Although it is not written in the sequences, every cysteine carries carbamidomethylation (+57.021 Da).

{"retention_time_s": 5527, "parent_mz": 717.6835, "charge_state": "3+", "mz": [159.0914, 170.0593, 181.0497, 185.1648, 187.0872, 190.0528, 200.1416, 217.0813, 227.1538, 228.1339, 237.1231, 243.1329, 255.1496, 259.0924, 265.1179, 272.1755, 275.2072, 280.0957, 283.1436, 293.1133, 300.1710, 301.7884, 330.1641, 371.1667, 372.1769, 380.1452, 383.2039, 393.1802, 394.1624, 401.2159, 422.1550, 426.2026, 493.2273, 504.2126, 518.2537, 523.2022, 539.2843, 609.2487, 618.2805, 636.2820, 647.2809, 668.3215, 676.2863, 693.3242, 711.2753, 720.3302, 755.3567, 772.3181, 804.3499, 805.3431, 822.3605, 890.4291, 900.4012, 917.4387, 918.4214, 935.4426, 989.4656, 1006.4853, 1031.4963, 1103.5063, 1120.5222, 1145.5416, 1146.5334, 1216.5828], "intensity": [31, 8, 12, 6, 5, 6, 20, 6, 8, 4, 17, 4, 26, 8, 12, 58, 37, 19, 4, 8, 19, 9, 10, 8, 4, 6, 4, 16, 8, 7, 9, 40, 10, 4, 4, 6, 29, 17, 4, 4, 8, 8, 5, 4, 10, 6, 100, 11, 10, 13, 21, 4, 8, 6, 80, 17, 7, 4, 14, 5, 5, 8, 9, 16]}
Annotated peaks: no assignments
Best match: unidentified

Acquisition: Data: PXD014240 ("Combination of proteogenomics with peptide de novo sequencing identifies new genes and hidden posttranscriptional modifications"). In terms of species, the sample is from Sordaria macrospora. Conditions of this sample: strain: R19027 (wild type); genotype: wild type; genome: PRJNA391581; material: mycelium; time: 7 days; medium: BMM liquid medium; method: trypsin digestion, pH 8. Proteins were digested with trypsin.